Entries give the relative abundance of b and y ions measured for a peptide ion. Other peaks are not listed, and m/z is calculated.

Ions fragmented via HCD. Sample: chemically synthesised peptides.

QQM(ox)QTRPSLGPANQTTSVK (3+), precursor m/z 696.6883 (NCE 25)
mz:147.113; rel:28; id:y1+
mz:404.160; rel:20; id:b3+
mz:473.254; rel:100; id:y9++
mz:501.764; rel:63; id:y10++
mz:535.309; rel:21; id:y5+
mz:650.349; rel:23; id:y13++
mz:728.399; rel:59; id:y14++
mz:777.410; rel:19; id:y7+
mz:778.923; rel:57; id:y15++
mz:842.952; rel:62; id:y16++
mz:848.447; rel:33; id:y8+
mz:916.470; rel:80; id:y17++
mz:945.500; rel:57; id:y9+
mz:1002.521; rel:63; id:y10+
mz:1299.690; rel:20; id:y13+

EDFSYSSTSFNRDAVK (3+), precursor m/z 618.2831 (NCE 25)
mz:147.113; rel:9; id:y1+
mz:245.077; rel:13; id:b2+
mz:317.218; rel:3; id:y3+
mz:468.749; rel:3; id:y8++
mz:519.272; rel:6; id:y9++
mz:562.788; rel:14; id:y10++
mz:606.304; rel:100; id:y11++
mz:687.836; rel:65; id:y12++
mz:731.352; rel:66; id:y13++
mz:804.886; rel:30; id:y14++
mz:862.400; rel:7; id:y15++

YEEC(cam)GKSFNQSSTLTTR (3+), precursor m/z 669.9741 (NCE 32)
mz:175.119; rel:25; id:y1+
mz:276.167; rel:12; id:y2+
mz:293.113; rel:90; id:b2+
mz:377.214; rel:39; id:y3+
mz:422.156; rel:14; id:b3+
mz:490.298; rel:27; id:y4+
mz:558.227; rel:2; id:b9++
mz:582.186; rel:3; id:b4+
mz:591.346; rel:41; id:y5+
mz:622.256; rel:4; id:b10++
mz:678.378; rel:75; id:y6+
mz:685.357; rel:9; id:y12++
mz:709.288; rel:4; id:b12++
mz:713.868; rel:20; id:y13++
mz:765.410; rel:100; id:y7+
mz:793.883; rel:30; id:y14++
mz:854.335; rel:3; id:b7+
mz:858.404; rel:37; id:y15++
mz:893.469; rel:27; id:y8+
mz:922.926; rel:12; id:y16++
mz:1001.403; rel:5; id:b8+
mz:1007.512; rel:21; id:y9+
mz:1115.446; rel:4; id:b9+
mz:1154.580; rel:16; id:y10+
mz:1241.612; rel:38; id:y11+
mz:1426.729; rel:3; id:y13+

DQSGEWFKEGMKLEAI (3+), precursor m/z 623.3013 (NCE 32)
mz:132.102; rel:69; id:y1+
mz:203.139; rel:28; id:y2+
mz:244.093; rel:72; id:b2+
mz:331.125; rel:14; id:b3+
mz:509.784; rel:25; id:y9++
mz:583.318; rel:18; id:y10++
mz:676.358; rel:28; id:y11++
mz:740.879; rel:10; id:y12++
mz:761.423; rel:17; id:y7+
mz:769.390; rel:37; id:y13++
mz:812.906; rel:100; id:y14++
mz:890.465; rel:32; id:y8+
mz:1018.560; rel:22; id:y9+

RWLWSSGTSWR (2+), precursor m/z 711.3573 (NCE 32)
mz:175.119; rel:100; id:y1+
mz:343.188; rel:7; id:b2+
mz:361.198; rel:6; id:y2+
mz:448.230; rel:7; id:y3+
mz:456.272; rel:15; id:b3+
mz:606.299; rel:14; id:y5+
mz:642.351; rel:17; id:b4+
mz:693.331; rel:24; id:y6+
mz:729.383; rel:9; id:b5+
mz:780.363; rel:27; id:y7+
mz:816.415; rel:9; id:b6+
mz:873.437; rel:15; id:b7+
mz:966.443; rel:39; id:y8+
mz:974.484; rel:22; id:b8+
mz:1061.516; rel:35; id:b9+
mz:1079.527; rel:37; id:y9+
mz:1247.596; rel:28; id:b10+
mz:1265.606; rel:71; id:y10+

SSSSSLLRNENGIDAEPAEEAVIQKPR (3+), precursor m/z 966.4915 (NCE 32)
mz:175.071; rel:4; id:b2+
mz:175.119; rel:20; id:y1+
mz:272.172; rel:15; id:y2+
mz:400.267; rel:9; id:y3+
mz:528.325; rel:12; id:y4+
mz:535.304; rel:7; id:y9++
mz:570.822; rel:4; id:y10++
mz:588.286; rel:3; id:b11++
mz:616.797; rel:6; id:b12++
mz:619.349; rel:50; id:y11++
mz:641.409; rel:23; id:y5+
mz:673.339; rel:3; id:b13++
mz:730.852; rel:9; id:b14++
mz:740.478; rel:18; id:y6+
mz:766.371; rel:3; id:b15++
mz:811.515; rel:23; id:y7+
mz:818.437; rel:5; id:b8+
mz:940.557; rel:22; id:y8+
mz:1061.522; rel:7; id:b10+
mz:1069.600; rel:18; id:y9+
mz:1140.637; rel:14; id:y10+
mz:1175.565; rel:9; id:b11+
mz:1232.587; rel:15; id:b12+
mz:1237.690; rel:100; id:y11+
mz:1318.686; rel:7; id:y24++
mz:1345.671; rel:11; id:b13+
mz:1366.733; rel:7; id:y12+
mz:1437.770; rel:4; id:y13+
mz:1460.698; rel:16; id:b14+
mz:1531.735; rel:5; id:b15+
mz:1552.797; rel:5; id:y14+
mz:1660.777; rel:35; id:b16+